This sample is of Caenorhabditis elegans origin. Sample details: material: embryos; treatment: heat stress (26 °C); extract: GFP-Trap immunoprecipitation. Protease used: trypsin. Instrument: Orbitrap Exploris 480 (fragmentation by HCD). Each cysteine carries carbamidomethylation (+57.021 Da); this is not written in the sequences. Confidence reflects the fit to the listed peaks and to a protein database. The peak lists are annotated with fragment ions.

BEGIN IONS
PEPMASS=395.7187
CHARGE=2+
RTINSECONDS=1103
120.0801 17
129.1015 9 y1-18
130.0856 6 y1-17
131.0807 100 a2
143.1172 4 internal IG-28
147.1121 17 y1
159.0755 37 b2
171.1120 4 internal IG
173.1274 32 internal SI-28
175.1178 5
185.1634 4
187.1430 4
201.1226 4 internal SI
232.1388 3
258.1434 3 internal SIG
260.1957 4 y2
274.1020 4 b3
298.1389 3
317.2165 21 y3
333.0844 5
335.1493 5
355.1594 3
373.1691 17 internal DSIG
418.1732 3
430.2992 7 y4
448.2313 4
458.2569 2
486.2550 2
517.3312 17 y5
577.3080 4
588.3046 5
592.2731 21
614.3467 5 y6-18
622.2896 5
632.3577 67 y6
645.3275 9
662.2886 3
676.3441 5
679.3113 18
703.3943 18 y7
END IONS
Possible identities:
#1 SADSIGIK (0.99)
Modified residues: none
Formula: C33H59N9O13
Theoretical neutral mass: 789.4232 Da
Matched intensity: 74%
Backbone bonds with an ion: 7 of 7
Residues the ladder does not order: none